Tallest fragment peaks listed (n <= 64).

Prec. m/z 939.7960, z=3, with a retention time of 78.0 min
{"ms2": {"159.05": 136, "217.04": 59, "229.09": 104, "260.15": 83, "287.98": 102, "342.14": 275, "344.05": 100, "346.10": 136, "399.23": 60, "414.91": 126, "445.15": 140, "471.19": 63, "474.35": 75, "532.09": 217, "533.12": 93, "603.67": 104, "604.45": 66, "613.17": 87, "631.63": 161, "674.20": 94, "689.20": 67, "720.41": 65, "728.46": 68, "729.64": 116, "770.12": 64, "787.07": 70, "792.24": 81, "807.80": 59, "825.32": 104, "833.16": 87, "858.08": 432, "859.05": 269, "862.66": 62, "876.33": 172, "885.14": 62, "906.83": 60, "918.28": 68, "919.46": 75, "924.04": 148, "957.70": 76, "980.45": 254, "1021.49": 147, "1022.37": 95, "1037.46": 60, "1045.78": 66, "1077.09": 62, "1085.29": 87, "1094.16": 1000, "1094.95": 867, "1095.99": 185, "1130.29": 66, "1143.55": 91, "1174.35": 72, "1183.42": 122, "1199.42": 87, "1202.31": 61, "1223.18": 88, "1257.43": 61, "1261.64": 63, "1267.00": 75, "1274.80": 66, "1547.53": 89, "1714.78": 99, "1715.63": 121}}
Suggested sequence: WTEDVPMLMPEINSHHLEAIQAQK 99%
Elemental formula: C124H193N33O38S2 | Theoretical neutral mass: 2816.3626 Da | Share of listed intensity explained: 40% | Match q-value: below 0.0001 | Organism: Filifactor alocis | Stretches of unproven order: W1-T2, E3-D4, L8-M9, P10-N13, S14-H15, H16-I20, A22-K24
Assignments:
- 1094.16: y19++
- 858.08: y15++
- 980.45: y17++
- 532.09: b4
- 346.10: y3
- 159.05: imm(W)
- 1183.42: b10-NH3
- 1715.63: y15 M+1
- 729.64: y19+++
- 287.98: b2
- 1714.78: y15
- 533.12: b4 M+1
- 1143.55: y20++
- 613.17: b5-H2O
- 1085.29: b9-H2O or y19-H2O++
- 474.35: y4
- 1045.78: y18++
- 1261.64: y11
- 1037.46: y9

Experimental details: Taxon: Filifactor alocis. Conditions of this sample: material: cells; medium: fastidious anaerobe agar; time: 3 days; extract: tryptic digest (PreOmics iST). The peptides result from digestion with trypsin. Setup: Orbitrap Fusion, HCD. Low-resolution MS/MS; allow 0.5 m/z on fragment masses.